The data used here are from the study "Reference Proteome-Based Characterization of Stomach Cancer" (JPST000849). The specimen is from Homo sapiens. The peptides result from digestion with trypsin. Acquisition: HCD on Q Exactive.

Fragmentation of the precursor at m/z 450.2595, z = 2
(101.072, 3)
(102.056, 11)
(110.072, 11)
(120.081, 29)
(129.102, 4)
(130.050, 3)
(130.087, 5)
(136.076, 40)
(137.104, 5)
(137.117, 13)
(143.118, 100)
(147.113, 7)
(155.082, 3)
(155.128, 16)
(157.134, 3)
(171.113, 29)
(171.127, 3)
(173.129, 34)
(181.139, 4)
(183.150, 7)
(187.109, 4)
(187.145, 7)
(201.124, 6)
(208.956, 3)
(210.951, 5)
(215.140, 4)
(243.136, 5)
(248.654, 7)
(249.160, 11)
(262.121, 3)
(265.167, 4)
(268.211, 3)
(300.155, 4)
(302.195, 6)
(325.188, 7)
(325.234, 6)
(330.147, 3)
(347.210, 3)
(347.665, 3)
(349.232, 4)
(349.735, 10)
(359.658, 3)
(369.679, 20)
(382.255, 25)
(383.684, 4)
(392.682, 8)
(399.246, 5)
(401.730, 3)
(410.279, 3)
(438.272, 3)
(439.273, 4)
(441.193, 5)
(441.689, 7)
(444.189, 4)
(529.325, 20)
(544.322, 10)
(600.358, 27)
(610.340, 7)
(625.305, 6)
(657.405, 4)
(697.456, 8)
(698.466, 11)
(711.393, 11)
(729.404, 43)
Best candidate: GLEAFGGLK(+8.01) (prob. 99%)
Modifications: a heavy SILAC label on K9; Chemical formula: C35[13C]6H66N8[15N]2O12; Monoisotopic mass: 898.5004 Da; Share of listed intensity explained: 52%; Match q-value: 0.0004; Protein's organism: Homo sapiens
Labelled peaks:
mz,ion
143.12,a2
729.40,y7
171.11,b2
120.08,F immonium
600.36,y6
382.26,y4
529.33,y5
155.13,y1
137.12,y1-H2O
711.39,y7-H2O
102.06,E immonium
325.23,y3
243.14,int. LE
215.14,int. LE-CO
265.17,y5^2+
300.16,b3
262.12,int. FGG
268.21,y2